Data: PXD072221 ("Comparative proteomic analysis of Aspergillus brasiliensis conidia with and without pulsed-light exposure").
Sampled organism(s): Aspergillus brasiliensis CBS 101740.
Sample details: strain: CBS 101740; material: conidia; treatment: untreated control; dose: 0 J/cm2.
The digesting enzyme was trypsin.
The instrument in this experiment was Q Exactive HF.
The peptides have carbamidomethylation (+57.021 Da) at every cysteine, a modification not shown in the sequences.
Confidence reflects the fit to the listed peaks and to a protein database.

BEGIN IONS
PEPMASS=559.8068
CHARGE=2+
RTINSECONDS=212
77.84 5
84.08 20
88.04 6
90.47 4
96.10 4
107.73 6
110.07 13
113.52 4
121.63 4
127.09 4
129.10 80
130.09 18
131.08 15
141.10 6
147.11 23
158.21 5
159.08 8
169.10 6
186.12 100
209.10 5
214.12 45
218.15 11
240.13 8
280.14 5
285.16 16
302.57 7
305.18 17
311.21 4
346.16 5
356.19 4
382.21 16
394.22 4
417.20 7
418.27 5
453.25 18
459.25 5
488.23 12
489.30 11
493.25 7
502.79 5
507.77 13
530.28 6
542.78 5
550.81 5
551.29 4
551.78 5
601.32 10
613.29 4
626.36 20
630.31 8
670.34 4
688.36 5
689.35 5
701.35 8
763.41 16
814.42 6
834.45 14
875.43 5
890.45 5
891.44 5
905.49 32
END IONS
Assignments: {"K-NH3 immonium": 84.08, "H immonium": 110.07, "y1-H2O": 129.10, "y1-NH3": 130.09, "internal SA-CO": 131.08, "y1": 147.11, "internal SA": 159.08, "a2": 186.12, "internal AH": 209.10, "b2": 214.12, "y2": 218.15, "b3": 285.16, "y3": 305.18, "internal AHH": 346.16, "b4": 356.19, "y7^2": 382.21, "internal AAHH": 417.20, "y4": 418.27, "y9^2": 453.25, "internal HHAI": 459.25, "y5": 489.30, "b5": 493.25, "y10^2": 502.79, "precursor-H2O^2": 550.81, "precursor-NH3^2": 551.29, "precursor-NH3^2 iso1": 551.78, "b6-NH3": 613.29, "y6": 626.36, "b6": 630.31, "b7": 701.35, "y7": 763.41, "b8": 814.42, "y8": 834.45, "y9": 905.49}
Likeliest peptide: NVAAHHAISAK
Confidence in the match: 0.99
Runners-up: none in contention
Molecular formula: C48H79N17O14
Calculated monoisotopic mass: 1117.5992 Da
Precursor error: -0.2 ppm
Share of listed intensity explained: 78%
Source protein: Calnexin (ASPBRDRAFT_27695, A0A1L9USY7)
Position in protein: 105-115
Taxon: Aspergillus brasiliensis
Neutral mass: 1117.599 Da